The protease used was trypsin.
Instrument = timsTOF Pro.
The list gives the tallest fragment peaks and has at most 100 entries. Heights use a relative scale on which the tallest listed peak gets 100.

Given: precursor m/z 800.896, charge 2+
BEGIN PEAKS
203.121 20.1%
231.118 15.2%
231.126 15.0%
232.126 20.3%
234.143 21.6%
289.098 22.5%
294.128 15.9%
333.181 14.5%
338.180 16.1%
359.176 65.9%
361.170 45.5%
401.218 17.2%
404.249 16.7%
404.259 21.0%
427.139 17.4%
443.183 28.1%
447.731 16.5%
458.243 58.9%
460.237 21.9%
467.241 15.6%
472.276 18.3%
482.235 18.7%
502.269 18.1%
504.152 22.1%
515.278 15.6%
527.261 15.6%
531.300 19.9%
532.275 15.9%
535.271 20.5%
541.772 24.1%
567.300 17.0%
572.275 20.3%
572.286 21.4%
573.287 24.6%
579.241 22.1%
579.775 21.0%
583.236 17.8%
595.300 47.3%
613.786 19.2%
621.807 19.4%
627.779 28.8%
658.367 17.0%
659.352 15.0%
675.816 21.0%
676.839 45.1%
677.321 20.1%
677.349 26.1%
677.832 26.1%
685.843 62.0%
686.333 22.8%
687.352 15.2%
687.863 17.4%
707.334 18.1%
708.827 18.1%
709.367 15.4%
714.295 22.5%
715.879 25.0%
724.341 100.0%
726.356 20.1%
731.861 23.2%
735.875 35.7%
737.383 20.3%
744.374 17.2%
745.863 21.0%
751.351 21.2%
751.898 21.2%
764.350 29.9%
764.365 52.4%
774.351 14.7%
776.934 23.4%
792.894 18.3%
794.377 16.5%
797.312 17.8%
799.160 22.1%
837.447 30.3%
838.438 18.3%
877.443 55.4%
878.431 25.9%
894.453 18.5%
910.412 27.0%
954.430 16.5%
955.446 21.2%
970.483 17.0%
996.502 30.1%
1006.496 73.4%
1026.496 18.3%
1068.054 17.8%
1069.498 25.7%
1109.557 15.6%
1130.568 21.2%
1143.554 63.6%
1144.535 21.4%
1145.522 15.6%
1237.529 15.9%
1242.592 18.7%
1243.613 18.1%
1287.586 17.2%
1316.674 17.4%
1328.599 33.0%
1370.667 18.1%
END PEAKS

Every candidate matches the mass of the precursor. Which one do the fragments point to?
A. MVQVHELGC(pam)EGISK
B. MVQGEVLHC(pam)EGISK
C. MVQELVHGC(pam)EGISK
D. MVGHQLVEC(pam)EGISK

Answer: A
b and y ion matches: 20 for A, 12 for B, 13 for C and 9 for D.

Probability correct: 0.99
Fragment ions: {"a2": 203.121, "b2": 231.118, "y2": 234.143, "b3": 359.176, "y4": 404.249, "b8^2+": 447.731, "b4": 458.243, "y5-H2O": 515.278, "y10^2+": 572.275, "b5": 595.300, "y11^2+": 621.807, "b11^2+": 627.779, "b12-NH3^2+": 675.816, "y12-H2O^2+": 676.839, "y12-NH3^2+": 677.321, "y12^2+": 685.843, "y6": 707.334, "b6": 724.341, "y13-H2O^2+": 726.356, "y7": 764.365, "y8": 877.443, "b8": 894.453, "y9": 1006.496, "y10": 1143.554, "b11-NH3": 1237.529, "y11": 1242.592, "y12": 1370.667}